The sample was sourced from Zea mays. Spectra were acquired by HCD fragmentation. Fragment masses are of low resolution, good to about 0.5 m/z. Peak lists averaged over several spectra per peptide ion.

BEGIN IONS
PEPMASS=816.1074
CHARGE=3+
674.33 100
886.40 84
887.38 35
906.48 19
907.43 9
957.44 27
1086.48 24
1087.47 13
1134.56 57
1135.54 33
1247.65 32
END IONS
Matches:
#1 AQETIHLLLDLLEAPDPSTLEK (probable)
Monoisotopic mass: 2445.3003 Da
Intensity explained: 100%
Bonds covered: 7 of 21
From protein: Sucrose synthase 2 (SUS1, P49036)
Protein's organism: Zea mays
Fragment assignments:
mz,ion
674.33,y6
886.40,y8
887.38,y8 iso1
906.48,b8
907.43,b8 iso1
957.44,y9
1086.48,y10
1087.47,y10 iso1
1134.56,b10
1135.54,b10 iso1
1247.65,b11